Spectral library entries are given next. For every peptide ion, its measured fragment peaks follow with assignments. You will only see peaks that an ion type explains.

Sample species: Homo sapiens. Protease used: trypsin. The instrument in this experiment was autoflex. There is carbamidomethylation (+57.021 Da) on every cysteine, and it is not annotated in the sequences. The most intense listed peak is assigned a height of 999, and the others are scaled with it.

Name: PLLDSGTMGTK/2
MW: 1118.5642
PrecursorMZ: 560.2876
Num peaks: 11
183.150 156 a2
248.158 91 y2
324.228 130 b3
436.221 73 y4
594.291 215 y6
681.314 182 y7
779.317 105 y8-NH3
796.344 999 y8
891.414 109 y9-H2O
909.430 650 y9
1022.511 299 y10
Confidence: 0.99

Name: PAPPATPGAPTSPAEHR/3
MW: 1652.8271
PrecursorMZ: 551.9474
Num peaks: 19
367.196 237 int. PPAT
447.723 101 y8++
512.257 112 y4
517.276 166 b6-H2O
521.269 223 int. PPATPG
535.288 286 b6
609.307 999 y5
689.358 153 b8
694.846 60 y14++
696.342 674 y6
732.405 113 a9
742.381 147 b9-H2O
743.374 276 y15++
760.392 145 b9
779.379 83 y7-H2O
797.386 454 y7
876.431 75 y8-H2O
894.441 620 y8
1119.560 58 y11
Confidence: 0.99

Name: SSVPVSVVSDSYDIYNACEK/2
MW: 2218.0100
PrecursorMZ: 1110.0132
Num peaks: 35
256.125 27 b3-H2O
278.114 28 int. YN
371.192 70 b4
383.225 28 int. SVPV
385.245 24 int. VSVV
436.183 163 y3
452.249 47 b5-H2O
470.259 132 b5
482.298 64 int. PVSVV
507.219 93 y4
539.280 75 b6-H2O
557.291 163 b6
621.263 215 y5
638.347 348 b7-H2O
656.358 358 b7
737.416 258 b8-H2O
755.423 299 b8
784.327 357 y6
824.454 42 b9-H2O
842.457 85 b9
897.416 121 y7
957.498 56 b10
964.444 52 y17-H2O++
973.443 999 y17++
1012.438 187 y8
1022.987 30 y18++
1044.528 28 b11
1100.998 87 p-H2O++
1101.515 69 p-NH3++
1175.503 53 y9
1262.547 29 y10
1377.554 51 y11
1435.682 31 b14
1464.590 81 y12
1563.674 29 y13
Confidence: 0.99

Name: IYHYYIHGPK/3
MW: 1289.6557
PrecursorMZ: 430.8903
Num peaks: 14
301.182 717 y3
414.215 343 b3
438.250 492 y4
439.228 234 y7++
464.188 643 int. YHY
507.760 600 y8++
549.283 348 a4
551.322 524 y5
577.285 285 b4
580.782 170 y9-NH3++
589.290 235 y9++
714.391 830 y6
740.339 443 b5
877.450 999 y7
Confidence: 0.99